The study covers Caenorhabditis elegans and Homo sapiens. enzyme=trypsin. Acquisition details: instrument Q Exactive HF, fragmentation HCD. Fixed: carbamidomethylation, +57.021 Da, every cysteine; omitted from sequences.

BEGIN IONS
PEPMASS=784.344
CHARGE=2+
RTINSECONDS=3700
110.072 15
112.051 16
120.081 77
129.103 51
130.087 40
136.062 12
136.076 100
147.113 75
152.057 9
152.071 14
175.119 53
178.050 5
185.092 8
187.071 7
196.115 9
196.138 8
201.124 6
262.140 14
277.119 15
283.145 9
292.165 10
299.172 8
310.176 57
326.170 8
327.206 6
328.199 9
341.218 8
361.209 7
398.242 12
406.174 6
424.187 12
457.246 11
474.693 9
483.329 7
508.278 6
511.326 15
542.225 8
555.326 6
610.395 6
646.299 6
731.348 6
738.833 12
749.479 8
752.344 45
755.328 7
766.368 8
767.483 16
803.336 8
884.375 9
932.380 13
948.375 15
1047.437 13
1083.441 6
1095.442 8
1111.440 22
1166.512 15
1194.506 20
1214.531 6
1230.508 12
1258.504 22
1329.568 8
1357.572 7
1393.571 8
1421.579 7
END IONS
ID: M(ox)EAAREDEYFYK, 0.90
Chemical formula: C69H98N16O24S
Cleavages seen: 5 of 11
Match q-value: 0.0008
Source protein: ATPase inhibitor mai-2, mitochondrial (mai-2, O44441)
Protein's organism: Caenorhabditis elegans
Interpreted peaks: Y immonium 136.076, F immonium 120.081, y1 147.113, y2 310.176, y1-18 129.103, prec-64^2 752.344, y1-17 130.087, b10 1258.504, b9 1111.440, b10-64 1194.506, b8 948.375, b9-64 1047.437, a10 1230.508, y6-17^2 424.187, y3 457.246, y2-18 292.165, b8^2 474.693, b8-64 884.375, a11 1393.571, b11 1421.579, b11-64 1357.572, y5-18 731.348, y10^2 646.299, a9 1083.441